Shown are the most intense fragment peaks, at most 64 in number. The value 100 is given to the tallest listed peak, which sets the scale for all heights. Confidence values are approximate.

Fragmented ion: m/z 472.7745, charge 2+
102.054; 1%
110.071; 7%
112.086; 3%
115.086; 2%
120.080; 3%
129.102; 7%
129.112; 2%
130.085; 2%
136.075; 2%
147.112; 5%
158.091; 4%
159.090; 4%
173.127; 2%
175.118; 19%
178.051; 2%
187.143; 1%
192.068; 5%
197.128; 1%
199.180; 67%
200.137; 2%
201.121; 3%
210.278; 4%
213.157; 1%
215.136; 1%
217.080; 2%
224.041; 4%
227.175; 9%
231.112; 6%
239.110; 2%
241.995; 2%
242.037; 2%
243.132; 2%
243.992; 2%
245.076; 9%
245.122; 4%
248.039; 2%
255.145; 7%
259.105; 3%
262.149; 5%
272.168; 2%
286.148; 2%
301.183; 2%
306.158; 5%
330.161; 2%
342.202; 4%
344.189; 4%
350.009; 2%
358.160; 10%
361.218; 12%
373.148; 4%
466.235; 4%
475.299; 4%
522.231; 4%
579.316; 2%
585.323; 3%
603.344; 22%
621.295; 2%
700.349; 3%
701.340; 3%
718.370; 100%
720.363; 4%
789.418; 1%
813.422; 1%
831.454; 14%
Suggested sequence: LIDEIVSR
Confidence in the match: 0.99
Mods: none | Elemental formula: C41H73N11O14 | Calculated monoisotopic mass: 943.5338 Da | Mass error: +0.6 ppm | Residues whose order the peaks leave open: E4-I5
Explained peaks: 102.054 (imm E), 112.086 (imm R-NH3), 129.112 (imm R), 158.091 (y1-NH3), 175.118 (y1), 199.180 (a2), 213.157 (int IV), 215.136 (int EI-CO), 217.080 (int DE-CO), 227.175 (b2), 243.132 (int EI), 245.076 (int DE), 245.122 (y2-NH3), 262.149 (y2), 342.202 (b3), 344.189 (y3-NH3), 358.160 (int IDE), 361.218 (y3), 603.344 (y5), 701.340 (y6-NH3), 718.370 (y6), 831.454 (y7)

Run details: Proteolytic enzyme: trypsin. Data acquired on Q Exactive HF.